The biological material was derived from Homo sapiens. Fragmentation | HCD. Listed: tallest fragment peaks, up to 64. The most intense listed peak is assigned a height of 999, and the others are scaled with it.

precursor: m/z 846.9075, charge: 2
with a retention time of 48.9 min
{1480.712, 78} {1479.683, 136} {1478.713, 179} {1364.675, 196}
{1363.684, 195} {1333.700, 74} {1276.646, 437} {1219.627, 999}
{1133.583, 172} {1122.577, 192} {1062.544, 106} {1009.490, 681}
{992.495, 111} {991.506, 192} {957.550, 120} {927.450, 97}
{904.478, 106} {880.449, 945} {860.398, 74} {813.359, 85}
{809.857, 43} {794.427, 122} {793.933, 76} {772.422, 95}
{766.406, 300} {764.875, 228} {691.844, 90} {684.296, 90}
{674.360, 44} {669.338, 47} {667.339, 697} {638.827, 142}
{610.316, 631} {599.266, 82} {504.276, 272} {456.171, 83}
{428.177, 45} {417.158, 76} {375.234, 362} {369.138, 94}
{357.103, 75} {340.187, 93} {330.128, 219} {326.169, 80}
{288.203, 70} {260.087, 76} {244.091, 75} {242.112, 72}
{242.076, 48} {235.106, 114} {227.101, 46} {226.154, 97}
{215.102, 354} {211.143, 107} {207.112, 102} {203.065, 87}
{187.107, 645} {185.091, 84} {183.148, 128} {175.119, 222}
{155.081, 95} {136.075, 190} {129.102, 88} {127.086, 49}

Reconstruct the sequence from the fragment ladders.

The precursor m/z of 846.9075 at charge 2+ translates to a neutral mass of 1691.800 Da.

y ions: C-terminus first, starting mass water plus a proton (19.018):
y1 175.119: +156.101 = R
y2 288.203: +113.084 = L/I
y3 375.234: +87.031 = S
y4 504.276: +129.042 = E
y5 667.339: +163.063 = Y
y6 766.406: +99.067 = V
y7 880.449: +114.043 = N
y8 1009.490: +129.041 = E
y9 1122.577: +113.087 = L/I
y10 1219.627: +97.050 = P
y11 1276.646: +57.019 = G
y12 1363.684: +87.038 = S
y13 1478.713: +115.029 = D
What is left from the last y ion to MH+: 214.09 = possibly D + V

Reading the b ions from the N-terminus, with a proton (1.007) as the start:
b2 215.102: +214.095 = possibly D + V
b3 330.128: +115.026 = D
b4 417.158: +87.030 = S
b 813.359: +396.201 = a stretch of undetermined residues

Sequence with mass gaps: [gap 214.095]DSGPLENVYESLR. Read L as L or I.

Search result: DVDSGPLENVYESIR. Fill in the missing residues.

DV weighs 214.095, for the gap of 214.095.
Its calculated mass is 1691.800 Da, and the precursor gives 1691.800.

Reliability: 99%
Marked peaks: {"175.119": "y1", "288.203": "y2", "375.234": "y3", "504.276": "y4", "667.339": "y5", "766.406": "y6", "880.449": "y7", "1009.490": "y8", "1122.577": "y9", "1219.627": "y10", "610.316": "y10++", "1276.646": "y11", "638.827": "y11++", "1363.684": "y12", "1478.713": "y13", "215.102": "b2", "330.128": "b3", "417.158": "b4", "813.359": "b8", "456.171": "b5-H2O", "187.107": "a2", "127.086": "internal GP-CO", "155.081": "internal GP", "183.148": "internal PL-CO", "203.065": "internal DS", "211.143": "internal PL", "242.076": "internal DSG-H2O", "242.112": "internal SGP", "244.091": "internal EN", "260.087": "internal DSG", "340.187": "internal PLE", "136.075": "immonium Y"}